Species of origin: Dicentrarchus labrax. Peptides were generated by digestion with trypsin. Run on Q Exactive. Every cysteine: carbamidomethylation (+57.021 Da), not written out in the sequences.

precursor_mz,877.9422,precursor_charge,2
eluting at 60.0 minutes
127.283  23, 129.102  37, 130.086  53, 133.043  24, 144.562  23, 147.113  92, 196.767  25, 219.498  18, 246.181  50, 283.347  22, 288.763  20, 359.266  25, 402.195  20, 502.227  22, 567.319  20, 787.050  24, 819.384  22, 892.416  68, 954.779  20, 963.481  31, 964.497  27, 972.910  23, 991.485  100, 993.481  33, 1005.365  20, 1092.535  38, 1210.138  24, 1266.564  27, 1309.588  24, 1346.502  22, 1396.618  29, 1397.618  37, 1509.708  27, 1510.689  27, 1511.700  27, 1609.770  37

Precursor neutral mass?
By the relation M = (m/z − 1.00728) × 2, M is 1753.870 Da.

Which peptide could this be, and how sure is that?
1. RESELNYVTCGSLVK, 0.99

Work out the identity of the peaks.
147.113 [y1] | 246.181 [y2] | 359.266 [y3] | 502.227 [b4] | 892.416 [b7] | 991.485 [b8] | 1092.535 [b9] | 1309.588 [b11] | 1396.618 [b12] | 1509.708 [b13] | 129.102 [y1-H2O] | 130.086 [y1-NH3] | 133.043 [imm(C(cam))] | 1397.618 [b12+i]

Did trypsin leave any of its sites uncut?
The peptide has 1, after R1.

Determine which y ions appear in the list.
y1, y2 and y3.